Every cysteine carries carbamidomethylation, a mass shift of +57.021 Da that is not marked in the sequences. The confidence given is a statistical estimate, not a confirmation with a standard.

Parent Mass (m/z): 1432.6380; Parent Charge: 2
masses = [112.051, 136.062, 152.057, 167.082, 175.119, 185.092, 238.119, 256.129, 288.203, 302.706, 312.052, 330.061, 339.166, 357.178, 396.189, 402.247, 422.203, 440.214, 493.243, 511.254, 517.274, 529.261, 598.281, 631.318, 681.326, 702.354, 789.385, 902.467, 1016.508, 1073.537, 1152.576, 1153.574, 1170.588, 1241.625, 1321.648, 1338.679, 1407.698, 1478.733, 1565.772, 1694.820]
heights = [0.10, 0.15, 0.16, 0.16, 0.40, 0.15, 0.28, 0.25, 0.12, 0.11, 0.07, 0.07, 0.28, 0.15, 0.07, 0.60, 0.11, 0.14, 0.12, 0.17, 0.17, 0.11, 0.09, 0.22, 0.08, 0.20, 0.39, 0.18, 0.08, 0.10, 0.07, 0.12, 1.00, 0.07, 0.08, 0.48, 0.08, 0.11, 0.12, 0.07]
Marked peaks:
- 175.119: y1
- 288.203: y2
- 402.247: y3
- 517.274: y4
- 631.318: y5
- 702.354: y6
- 789.385: y7
- 902.467: y8
- 1016.508: y9
- 1073.537: y10
- 1170.588: y11
- 1241.625: y12
- 1338.679: y13
- 185.092: b2
- 256.129: b3
- 357.178: b4
- 529.261: b6
- 1152.576: y11-H2O
- 1321.648: y13-NH3
- 1407.698: y14-H3PO4
- 1478.733: y15-H3PO4
- 1565.772: y16-H3PO4
- 167.082: b2-H2O
- 238.119: b3-H2O
- 339.166: b4-H2O
- 440.214: b5-H2O
- 511.254: b6-H2O
- 598.281: b7-H2O
Proposed peptide: PSATTASTNGANGASAS(ph)PAPGNLSANDNIR (probable, 95%)
PTMs: phosphorylation on S17; Explained intensity: 84%; Backbone bonds with an ion: 17 of 29; Protein: Probable ATP-citrate synthase subunit 1 (B14D6.310, Q8X097); Observed mass: 2863.261 Da

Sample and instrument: The analysed material came from Neurospora crassa. The enzyme used for digestion was trypsin. Mass spectrometer: Q Exactive.